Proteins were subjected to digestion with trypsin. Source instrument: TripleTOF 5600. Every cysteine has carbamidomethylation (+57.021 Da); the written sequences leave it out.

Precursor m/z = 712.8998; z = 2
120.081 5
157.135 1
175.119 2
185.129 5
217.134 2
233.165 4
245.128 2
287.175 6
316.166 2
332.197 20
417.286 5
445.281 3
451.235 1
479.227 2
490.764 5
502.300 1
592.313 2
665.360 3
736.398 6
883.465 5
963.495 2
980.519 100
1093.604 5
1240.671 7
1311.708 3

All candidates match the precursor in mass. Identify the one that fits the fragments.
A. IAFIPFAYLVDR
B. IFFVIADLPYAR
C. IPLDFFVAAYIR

A, which is IAFIPFAYLVDR. b and y ions with a match: 13 for A, 2 for B and 2 for C.

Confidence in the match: high
Fragment ions:
980.52: y8
332.20: b3
1240.67: y10
736.40: y6
1093.60: y9
883.47: y7
120.08: Imm-F
417.29: a4
490.76: y8(2+)
185.13: b2
445.28: b4
665.36: y5
1311.71: y11
316.17: int PFA
245.13: int PF
175.12: y1
963.50: y8-NH3
217.13: int PF-CO
479.23: int PFAY
592.31: int PFAYL
502.30: y4
157.14: a2